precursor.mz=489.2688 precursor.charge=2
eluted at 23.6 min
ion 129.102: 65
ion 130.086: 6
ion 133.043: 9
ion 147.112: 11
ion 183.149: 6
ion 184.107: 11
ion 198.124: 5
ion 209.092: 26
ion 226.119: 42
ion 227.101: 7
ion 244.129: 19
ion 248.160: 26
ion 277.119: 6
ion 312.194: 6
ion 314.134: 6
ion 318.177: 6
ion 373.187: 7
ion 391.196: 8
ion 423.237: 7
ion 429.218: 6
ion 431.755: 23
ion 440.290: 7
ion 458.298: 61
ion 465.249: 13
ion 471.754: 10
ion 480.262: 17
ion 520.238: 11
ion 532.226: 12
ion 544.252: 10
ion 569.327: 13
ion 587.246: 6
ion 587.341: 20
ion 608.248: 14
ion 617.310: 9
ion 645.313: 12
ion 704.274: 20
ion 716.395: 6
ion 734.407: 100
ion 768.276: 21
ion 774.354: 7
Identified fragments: y1 +K (147.112), y2 +T (248.160), y4 +PL (458.298), y5 +E (587.341), y6 +F (734.407), y7++ +K (431.755), b2 +DK (244.129), b3 +F (391.196), b4 +E (520.238), y1-H2O (129.102), y1-NH3 (130.086), y4-H2O (440.290), y5-H2O (569.327), y6-H2O (716.395), y7-NH3++ (423.237), b2-H2O (226.119), b2-NH3 (227.101), b3-H2O (373.187), precursor-H2O++ (480.262), FE internal (277.119), PLT internal (312.194)
Likeliest peptide: DKFEPLTK, very high
Calculated mass: 976.5229 Da; Share of listed intensity explained: 69%; Bond coverage: 6 of 7; Neutral mass: 976.523 Da; Residues whose order the peaks leave open: P5-L6

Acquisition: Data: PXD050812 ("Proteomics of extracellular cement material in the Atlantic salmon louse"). Taxonomy: Lepeophtheirus salmonis. Conditions of this sample: material: cement (egg string material); time: adult female; extract: SDS-PAGE gel band at 100 kDa. Protease: trypsin. Which instrument and fragmentation? Orbitrap Eclipse and HCD.